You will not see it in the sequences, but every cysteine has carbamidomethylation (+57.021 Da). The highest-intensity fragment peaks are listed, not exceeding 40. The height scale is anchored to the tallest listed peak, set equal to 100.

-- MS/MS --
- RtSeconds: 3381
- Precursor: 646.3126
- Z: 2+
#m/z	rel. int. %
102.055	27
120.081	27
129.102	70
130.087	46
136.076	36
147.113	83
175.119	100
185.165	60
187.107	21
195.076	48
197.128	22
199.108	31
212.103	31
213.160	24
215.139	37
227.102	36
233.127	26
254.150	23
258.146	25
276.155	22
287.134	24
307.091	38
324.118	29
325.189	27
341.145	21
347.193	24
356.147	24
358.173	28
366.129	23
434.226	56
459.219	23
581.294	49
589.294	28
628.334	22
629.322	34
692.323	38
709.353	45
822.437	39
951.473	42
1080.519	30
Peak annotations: y(1) +K at 147.11, y(2) +E at 276.16, y(3) +A at 347.19, y(4) +S at 434.23, y(5) +F at 581.29, y(6) +Q at 709.35, y(7) +L at 822.44, y(8) +E at 951.47, y(9) +E at 1080.52, y(10) 2+ +P at 589.29, b(2) +NP at 212.10, b(3) +E at 341.15, y(1)-H2O at 129.10, y(1)-NH3 at 130.09, y(2)-H2O at 258.15, y(6)-NH3 at 692.32, b(2)-NH3 at 195.08, b(3)-NH3 at 324.12, int PE-CO at 199.11, int PE at 227.10, int PEE at 356.15, imm(E) at 102.06, imm(F) at 120.08
Best match: NPEELQFSAEK
Confidence in the match: 0.99
PTMs: none
Elemental formula: C56H86N14O21
Mass error: +1.1 ppm
Explained intensity: 61%
Backbone bonds with an ion: 10 of 10
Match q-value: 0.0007
Observed mass: 1290.611 Da
Residues whose order the peaks leave open: none

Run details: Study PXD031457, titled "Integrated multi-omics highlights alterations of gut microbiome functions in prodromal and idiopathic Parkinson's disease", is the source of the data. Fecal proteins reduced (DTT), alkylated (iodoacetamide), SP3 bead clean-up, trypsin digestion, two peptide elution fractions; nanoLC on Acclaim PepMap C18 coupled via TriVersa NanoMate to Q Exactive HF, full MS 350-1550 m/z at 120,000 resolution, label-free. The enzyme used for digestion was trypsin. The mass spectrometer was Q Exactive HF.